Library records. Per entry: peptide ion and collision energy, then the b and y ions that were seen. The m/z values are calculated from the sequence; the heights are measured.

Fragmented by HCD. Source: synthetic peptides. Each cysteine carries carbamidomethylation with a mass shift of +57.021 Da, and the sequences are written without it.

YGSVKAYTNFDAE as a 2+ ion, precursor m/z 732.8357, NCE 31
148.060 939 y1
219.098 999 y2
221.092 460 b2
308.124 290 b3
407.193 130 b4
481.193 70 y4
492.743 150 b9++
535.287 130 b5
566.277 110 b10++
579.277 60 y10++
606.325 330 b6
623.791 220 b11++
696.284 40 y6
769.388 440 b7
870.436 310 b8
984.479 569 b9
1058.479 80 y9
1131.547 120 b10
1244.579 40 y11
1246.574 360 b11
1301.601 30 y12
1317.611 40 b12

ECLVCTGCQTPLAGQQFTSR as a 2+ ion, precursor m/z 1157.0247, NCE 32
175.119 50 y1
262.151 80 y2
290.081 260 b2
363.199 120 y3
403.165 370 b3
502.233 100 b4
510.267 130 y4
638.326 140 y5
662.264 30 b5
763.311 20 b6
766.384 70 y6
820.333 20 b7
823.406 410 y7
894.443 290 y8
1007.527 50 y9
1104.580 999 y10
1108.422 20 b9
1205.627 240 y11
1209.470 30 b10
1333.686 130 y12
1493.717 100 y13
1550.738 260 y14
1651.786 180 y15
1811.816 240 y16
1910.885 40 y17

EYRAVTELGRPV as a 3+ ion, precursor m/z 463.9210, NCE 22
215.139 80 y2
271.176 220 y5++
310.164 30 b5++
335.698 20 y6++
360.687 50 b6++
371.240 30 y3
386.222 100 y7++
425.209 90 b7++
428.262 999 y4
481.751 30 b8++
520.251 20 b4
541.346 559 y5
549.325 40 y10++
588.312 20 b10++
619.320 130 b5
630.857 10 y11++
670.388 200 y6
720.367 70 b6
771.436 80 y7
849.410 190 b7

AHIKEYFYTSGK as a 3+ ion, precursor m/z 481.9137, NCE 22
147.113 50 y1
204.134 40 y2
209.103 490 b2
278.142 110 y5++
290.166 40 b5++
291.166 110 y3
322.187 110 b3
351.676 90 y6++
371.698 210 b6++
392.214 400 y4
433.208 50 y7++
445.232 430 b7++
450.282 40 b4
526.764 140 b8++
555.277 749 y5
561.777 200 y9++
577.287 60 b9++
579.325 60 b5
618.319 999 y10++
620.803 30 b10++
649.314 50 b11++
686.848 70 y11++
702.346 250 y6
742.388 70 b6
865.409 70 y7
889.457 80 b7
994.452 100 y8
1052.520 20 b8
1122.547 10 y9

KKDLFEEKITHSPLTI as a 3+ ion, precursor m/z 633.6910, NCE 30
129.102 632 b2++
132.102 510 y1
233.150 999 y2
257.197 112 b2
372.224 61 b3
381.213 51 b6++
443.286 194 y4
445.735 51 b7++
485.308 51 b4
509.782 133 b8++
530.318 82 y5
566.324 82 b9++
569.827 92 y10++
616.848 71 b10++
632.377 92 b5
667.377 61 y6
685.377 255 b11++
728.893 948 b12++
761.419 143 b6
764.424 61 y13++
768.425 112 y7
777.420 143 b13++
821.938 112 y14++
833.962 968 b14++
881.509 71 y8
884.486 500 b15++
885.985 163 y15++
890.462 102 b7
1018.557 51 b8

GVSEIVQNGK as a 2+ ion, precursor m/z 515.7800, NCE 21
147.113 20 y1
157.097 460 b2
204.134 60 y2
244.129 170 b3
318.177 190 y3
329.698 40 y6++
373.172 220 b4
394.219 20 y7++
437.735 999 y8++
446.236 360 y4
486.256 290 b5
487.269 60 y9++
545.304 939 y5
585.324 130 b6
658.388 689 y6
713.383 40 b7
787.431 250 y7
827.426 20 b8
874.463 939 y8
884.447 10 b9

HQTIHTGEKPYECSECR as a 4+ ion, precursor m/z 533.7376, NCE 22
266.125 100 b2
309.161 999 b5++
335.150 450 y2
356.131 60 y5++
359.685 380 b6++
367.172 40 b3
388.196 60 b7++
431.551 120 b11+++
464.192 50 y3
474.565 350 b12+++
480.257 240 b4
505.878 180 y12+++
516.765 50 b9++
527.909 370 b13+++
550.710 90 y8++
551.224 300 y4
551.565 420 y13+++
556.919 100 b14+++
599.934 330 b15+++
614.758 40 y9++
617.315 100 b5
622.942 220 y15+++
646.823 40 b11++
665.628 559 y16+++
707.790 519 y11++
758.314 959 y12++
826.843 40 y13++
840.297 70 y6
1100.414 30 y8

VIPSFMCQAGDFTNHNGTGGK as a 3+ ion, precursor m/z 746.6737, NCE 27
213.160 210 b2
261.156 26 y3
419.225 53 y5
516.747 105 y10++
533.268 79 y6
602.771 79 y12++
638.289 79 y13++
702.319 53 y14++
782.334 263 y15++
784.370 53 y8
847.854 237 y16++
885.417 53 y9
921.388 237 y17++
964.904 263 y18++
1013.431 999 y19++
1032.486 53 y10
1204.534 79 y12
1275.571 53 y13

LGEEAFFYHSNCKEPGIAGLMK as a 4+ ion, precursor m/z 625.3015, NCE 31
147.113 220 y1
171.113 360 b2
278.153 120 y2
300.155 150 b3
391.237 30 y3
393.731 380 y8++
429.198 40 b4
448.259 110 y4
514.590 40 y14+++
519.296 220 y5
522.299 20 y10++
568.945 30 y15+++
602.315 30 y11++
617.968 50 y16+++
632.380 20 y6
666.990 60 y17+++
689.401 130 y7
690.669 50 y18+++
702.852 150 y13++
733.684 70 y19+++
771.382 330 y14++
776.698 40 y20+++
786.454 999 y8
792.351 20 b13++
795.705 140 y21+++
852.913 230 y15++
915.497 130 y9
926.448 300 y16++
999.982 200 y17++
1035.500 150 y18++
1043.592 30 y10
1100.022 70 y19++
1404.697 40 y13

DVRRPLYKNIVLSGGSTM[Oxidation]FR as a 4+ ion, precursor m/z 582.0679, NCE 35
175.119 474 y1
215.103 41 b2
264.156 113 b4++
285.639 93 y4++
322.187 227 y2
329.155 82 y5++
357.666 31 y6++
369.224 21 b6++
371.204 21 b3
381.552 82 b9+++
386.176 51 y7++
419.247 206 b10+++
429.692 82 y8++
450.756 72 b7++
452.270 144 b11+++
469.223 196 y3
489.965 21 b12+++
514.804 330 b8++
518.975 21 b13+++
527.305 62 b4
537.982 41 b14+++
570.270 237 y4
571.825 937 b9++
628.367 999 b10++
657.302 165 y5
677.901 896 b11++
704.390 31 y18+++
714.324 278 y6
734.443 299 b12++
771.345 546 y7
777.959 82 b13++
806.470 41 b14++
834.981 41 b15++
858.377 834 y8
900.505 31 b7
971.461 330 y9

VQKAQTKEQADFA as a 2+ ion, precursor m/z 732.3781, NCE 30
228.134 999 b2
237.123 370 y2
352.150 50 y3
356.229 110 b3
423.187 40 y4
427.266 320 b4
521.288 70 b9++
551.246 60 y5
555.325 200 b5
556.807 230 b10++
614.320 889 b11++
618.815 709 y11++
656.373 110 b6
680.289 50 y6
682.844 180 y12++
687.854 370 b12++
784.468 90 b7
808.384 160 y7
909.431 250 y8
913.510 70 b8
1037.490 200 y9
1041.569 120 b9
1108.527 490 y10
1112.606 80 b10
1227.633 160 b11
1236.622 480 y11